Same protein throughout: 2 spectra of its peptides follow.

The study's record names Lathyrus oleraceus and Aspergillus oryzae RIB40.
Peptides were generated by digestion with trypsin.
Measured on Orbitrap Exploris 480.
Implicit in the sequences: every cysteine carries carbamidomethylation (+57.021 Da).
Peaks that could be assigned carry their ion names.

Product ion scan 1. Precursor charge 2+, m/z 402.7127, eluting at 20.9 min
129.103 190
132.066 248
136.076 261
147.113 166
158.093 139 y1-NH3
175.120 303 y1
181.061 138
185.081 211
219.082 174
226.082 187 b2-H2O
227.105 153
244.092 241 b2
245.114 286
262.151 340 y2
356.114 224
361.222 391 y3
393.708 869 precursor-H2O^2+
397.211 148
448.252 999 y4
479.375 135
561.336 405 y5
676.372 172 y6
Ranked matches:
* QDLSVSR - 0.99

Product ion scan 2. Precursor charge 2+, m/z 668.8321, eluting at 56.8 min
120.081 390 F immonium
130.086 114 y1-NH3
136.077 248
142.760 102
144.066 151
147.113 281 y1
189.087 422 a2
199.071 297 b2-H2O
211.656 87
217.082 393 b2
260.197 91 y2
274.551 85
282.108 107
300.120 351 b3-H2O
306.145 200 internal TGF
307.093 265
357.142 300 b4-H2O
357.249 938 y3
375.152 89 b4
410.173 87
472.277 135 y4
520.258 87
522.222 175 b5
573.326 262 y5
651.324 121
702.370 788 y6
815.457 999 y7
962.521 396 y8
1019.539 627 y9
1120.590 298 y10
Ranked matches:
* DTTGFIETDPLK - 0.99

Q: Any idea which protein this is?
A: DNA, SC010 (AO090010000486, Q2TWN6, Aspergillus oryzae).

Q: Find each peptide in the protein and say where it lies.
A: DTTGFIETDPLK (535-546), QDLSVSR (624-630).

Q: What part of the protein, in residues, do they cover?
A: Covered: 19 of 761 residues = 2%.